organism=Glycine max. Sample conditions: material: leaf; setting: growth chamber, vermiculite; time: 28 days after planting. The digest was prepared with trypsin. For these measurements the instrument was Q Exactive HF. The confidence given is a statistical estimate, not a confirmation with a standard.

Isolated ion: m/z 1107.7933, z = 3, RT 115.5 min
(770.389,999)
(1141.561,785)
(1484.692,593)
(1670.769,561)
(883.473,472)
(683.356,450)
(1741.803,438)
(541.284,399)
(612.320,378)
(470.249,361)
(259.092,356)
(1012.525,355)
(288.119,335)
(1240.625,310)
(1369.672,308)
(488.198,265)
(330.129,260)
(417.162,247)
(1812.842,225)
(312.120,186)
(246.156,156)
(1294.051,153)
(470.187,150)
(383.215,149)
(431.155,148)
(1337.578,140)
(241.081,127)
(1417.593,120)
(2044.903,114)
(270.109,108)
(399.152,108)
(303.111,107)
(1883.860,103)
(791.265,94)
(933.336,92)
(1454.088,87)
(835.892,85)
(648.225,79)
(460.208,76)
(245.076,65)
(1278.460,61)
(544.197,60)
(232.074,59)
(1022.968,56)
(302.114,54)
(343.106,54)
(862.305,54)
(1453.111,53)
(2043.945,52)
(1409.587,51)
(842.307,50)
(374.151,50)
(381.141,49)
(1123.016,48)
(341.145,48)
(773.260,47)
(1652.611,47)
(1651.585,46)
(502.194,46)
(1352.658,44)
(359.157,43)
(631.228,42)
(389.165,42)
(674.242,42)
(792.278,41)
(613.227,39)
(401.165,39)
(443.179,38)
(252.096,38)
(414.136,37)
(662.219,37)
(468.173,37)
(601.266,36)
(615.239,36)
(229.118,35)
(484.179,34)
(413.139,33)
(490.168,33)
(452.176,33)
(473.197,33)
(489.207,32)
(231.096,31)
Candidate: SAEEAC[+57.0215]SGGGGDAEC[+57.0215]AAAWDEVEELSAAASHAR
Estimated probability: 99%
PTMs: carbamidomethylation on C6 and carbamidomethylation on C15
Molecular formula: C132H201N41O56S2
Monoisotopic mass: 3320.3582 Da
Error: -0.0 ppm
Matched intensity: 87%
Bond coverage: 24 of 32
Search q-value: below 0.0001
Protein: CP12 domain-containing protein (LOC100814289, A0A0R0HT35)
Location: 70-102
Species: Glycine max
Precursor neutral mass: 3320.358 Da
Peaks accounted for: 770.389 [y8], 1141.561 [y11], 1484.692 [y14], 1670.769 [y15], 883.473 [y9], 683.356 [y7], 1741.803 [y16], 541.284 [y5], 612.320 [y6], 470.249 [y4], 259.092 [internal EE], 1012.525 [y10], 288.119 [b3], 1240.625 [y12], 1369.672 [y13], 488.198 [b5], 330.129 [internal AEE], 417.162 [b4], 1812.842 [y17], 312.120 [internal AEE-H2O], 246.156 [y2], 1294.051 [y26++], 470.187 [b5-H2O], 383.215 [y3], 431.155 [internal WDE], 1337.578 [y27++], 241.081 [internal EE-H2O], 1417.593 [y28++], 270.109 [b3-H2O], 399.152 [b4-H2O], 303.111 [internal C[+57.0215]AA], 1883.860 [y18], 835.892 [y15++], 648.225 [b6], 245.076 [internal DE], 1278.460 [b14], 232.074 [internal AC[+57.0215]], 302.114 [internal WD], 1453.111 [y29++], 2043.945 [y19], 374.151 [internal C[+57.0215]AAA], 1651.585 [b18], 502.194 [internal AWDE], 1352.658 [y13-NH3], 389.165 [a4], 792.278 [b8], 401.165 [internal AEEA], 229.118 [internal EV], 231.096 [internal EE-CO]